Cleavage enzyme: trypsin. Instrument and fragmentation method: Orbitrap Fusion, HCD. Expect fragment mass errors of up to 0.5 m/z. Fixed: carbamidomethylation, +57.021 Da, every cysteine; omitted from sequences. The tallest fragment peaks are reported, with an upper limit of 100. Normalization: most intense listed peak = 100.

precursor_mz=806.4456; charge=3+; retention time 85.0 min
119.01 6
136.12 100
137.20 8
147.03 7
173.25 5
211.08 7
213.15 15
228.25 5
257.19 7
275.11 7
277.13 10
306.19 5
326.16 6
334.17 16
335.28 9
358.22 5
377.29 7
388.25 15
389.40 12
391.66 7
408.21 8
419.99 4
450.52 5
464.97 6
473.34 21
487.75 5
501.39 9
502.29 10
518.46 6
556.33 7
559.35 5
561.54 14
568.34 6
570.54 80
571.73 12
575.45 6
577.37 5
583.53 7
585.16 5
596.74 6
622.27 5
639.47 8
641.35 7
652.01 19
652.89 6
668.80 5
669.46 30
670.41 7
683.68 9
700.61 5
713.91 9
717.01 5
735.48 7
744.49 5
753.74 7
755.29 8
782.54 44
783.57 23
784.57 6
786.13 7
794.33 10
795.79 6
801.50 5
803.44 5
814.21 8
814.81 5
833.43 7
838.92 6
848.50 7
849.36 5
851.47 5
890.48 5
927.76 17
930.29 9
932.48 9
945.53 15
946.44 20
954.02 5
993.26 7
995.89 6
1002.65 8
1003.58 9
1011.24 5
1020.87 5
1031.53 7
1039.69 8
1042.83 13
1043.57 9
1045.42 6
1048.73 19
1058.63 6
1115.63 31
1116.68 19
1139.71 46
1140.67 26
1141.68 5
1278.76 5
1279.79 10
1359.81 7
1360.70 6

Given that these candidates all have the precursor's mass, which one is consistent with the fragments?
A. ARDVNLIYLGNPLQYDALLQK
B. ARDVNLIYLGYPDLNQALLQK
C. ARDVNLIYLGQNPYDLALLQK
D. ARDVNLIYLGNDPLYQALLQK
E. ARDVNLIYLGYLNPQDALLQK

It is B, ARDVNLIYLGYPDLNQALLQK. b and y ions with a match: 17 for A, 25 for B, 17 for C, 17 for D and 23 for E.

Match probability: 0.99
Annotated peaks: 136.12 immonium Y | 147.03 y1 | 228.25 b2 | 257.19 y2-H2O | 275.11 y2 | 388.25 y3 | 473.34 b8++ | 501.39 y4 | 556.33 b5 | 561.54 y10-H2O++ | 570.54 y10++ | 652.01 y11++ | 669.46 b6 | 670.41 b6 iso1 | 700.61 y6 | 782.54 b7 | 783.57 b7 iso1 | 927.76 y8 | 945.53 b8 | 1042.83 y9 | 1058.63 b9 | 1115.63 b10 | 1116.68 b10 iso1 | 1139.71 y10 | 1140.67 y10 iso1 | 1278.76 b11 | 1359.81 y12 | 1360.70 y12 iso1